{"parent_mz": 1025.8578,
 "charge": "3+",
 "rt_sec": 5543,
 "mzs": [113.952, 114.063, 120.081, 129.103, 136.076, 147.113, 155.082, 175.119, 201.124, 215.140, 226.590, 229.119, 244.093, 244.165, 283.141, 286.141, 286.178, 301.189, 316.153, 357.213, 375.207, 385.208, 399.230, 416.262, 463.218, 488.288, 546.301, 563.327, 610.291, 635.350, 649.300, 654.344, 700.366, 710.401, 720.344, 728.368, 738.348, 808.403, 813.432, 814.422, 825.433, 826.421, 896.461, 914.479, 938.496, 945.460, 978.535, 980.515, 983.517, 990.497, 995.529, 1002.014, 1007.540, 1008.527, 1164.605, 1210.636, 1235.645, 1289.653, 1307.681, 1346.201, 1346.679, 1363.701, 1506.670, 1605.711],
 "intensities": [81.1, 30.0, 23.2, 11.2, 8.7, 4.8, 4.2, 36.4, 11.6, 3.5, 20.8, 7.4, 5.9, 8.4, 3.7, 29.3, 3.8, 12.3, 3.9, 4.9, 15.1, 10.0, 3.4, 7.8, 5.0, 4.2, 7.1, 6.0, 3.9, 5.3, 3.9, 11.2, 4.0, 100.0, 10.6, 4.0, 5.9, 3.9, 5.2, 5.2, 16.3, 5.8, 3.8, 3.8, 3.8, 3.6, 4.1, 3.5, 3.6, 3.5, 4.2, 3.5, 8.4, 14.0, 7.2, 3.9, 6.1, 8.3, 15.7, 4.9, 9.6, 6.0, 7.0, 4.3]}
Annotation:
y1 +K 147.113
y2 +P 244.165
y8++ 463.218
y13 1506.670
y14 +V 1605.711
y24++ 1289.653
y25++ +L 1346.201
b2 +DL 229.119
b3 +G 286.141
b4 +V 385.208
y1-H2O 129.103
a2 201.124
a4 357.213
immonium Y 136.076
Best hit: DLGVLTSSTSLLVALVSNNHEAYSSC(+57.02)LPK - good, 90%
Molecular formula: C133H219N35O46S
Calculated mass: 3074.5594 Da
Precursor error: -2.5 ppm
Intensity explained: 18%
Observed mass: 3074.552 Da
Order taken from the database: D1-L2, T6-L15, S17-E21, A22-L27

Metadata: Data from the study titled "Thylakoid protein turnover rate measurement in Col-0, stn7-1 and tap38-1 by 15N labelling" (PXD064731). The analysed material came from Arabidopsis thaliana. Sample details: strain: Col-0; genotype: wild type; treatment: 15N metabolic labelling. The protein sample was treated with trypsin for digestion. Instrument: Orbitrap Exploris 240 (fragmentation by HCD).